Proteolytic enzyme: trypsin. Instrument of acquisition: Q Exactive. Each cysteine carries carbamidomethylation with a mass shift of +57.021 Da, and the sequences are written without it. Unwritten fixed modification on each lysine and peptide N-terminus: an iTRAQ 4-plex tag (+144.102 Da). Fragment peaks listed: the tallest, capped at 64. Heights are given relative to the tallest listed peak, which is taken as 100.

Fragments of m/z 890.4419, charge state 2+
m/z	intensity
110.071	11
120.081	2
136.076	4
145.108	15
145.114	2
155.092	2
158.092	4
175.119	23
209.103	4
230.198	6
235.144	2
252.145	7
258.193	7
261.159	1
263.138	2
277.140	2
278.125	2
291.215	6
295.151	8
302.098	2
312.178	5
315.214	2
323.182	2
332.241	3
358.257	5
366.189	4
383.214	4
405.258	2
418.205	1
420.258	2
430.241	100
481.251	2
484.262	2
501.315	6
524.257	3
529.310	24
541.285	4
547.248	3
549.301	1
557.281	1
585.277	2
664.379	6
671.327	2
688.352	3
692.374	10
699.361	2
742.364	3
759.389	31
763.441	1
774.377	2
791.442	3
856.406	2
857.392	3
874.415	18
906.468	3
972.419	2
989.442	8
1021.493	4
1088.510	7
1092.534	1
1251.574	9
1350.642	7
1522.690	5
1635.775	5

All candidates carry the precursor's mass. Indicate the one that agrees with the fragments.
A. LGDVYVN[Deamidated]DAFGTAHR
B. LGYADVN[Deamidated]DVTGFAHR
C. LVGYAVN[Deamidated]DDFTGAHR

A
How many b and y ions match? 22 for A, 8 for B and 8 for C.

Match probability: 0.99
Interpreted peaks: 430.241 (b3); 759.389 (y7); 529.310 (b4); 175.119 (y1); 874.415 (y8); 145.108 (tag ion); 110.071 (immonium H); 692.374 (b5); 1251.574 (y11); 295.151 (y2-NH3); 989.442 (y9); 1088.510 (y10); 1350.642 (y12); 258.193 (b1); 501.315 (a4); 230.198 (a1); 664.379 (a5); 312.178 (y2); 1522.690 (y14); 541.285 (y5); 1021.493 (b8); 383.214 (y3); 209.103 (internal AH); 136.076 (immonium Y); 158.092 (y1-NH3); 366.189 (y3-NH3); 742.364 (y7-NH3); 688.352 (y6); 524.257 (y5-NH3); 906.468 (b7); 857.392 (y8-NH3); 791.442 (b6); 315.214 (b2); 671.327 (y6-NH3); 120.081 (immonium F); 972.419 (y9-NH3); 484.262 (y4); 263.138 (internal VY); 302.098 (internal N[Deamidated]DA); 856.406 (y8-H2O); 235.144 (internal VY-CO); 763.441 (a6); 1092.534 (b9)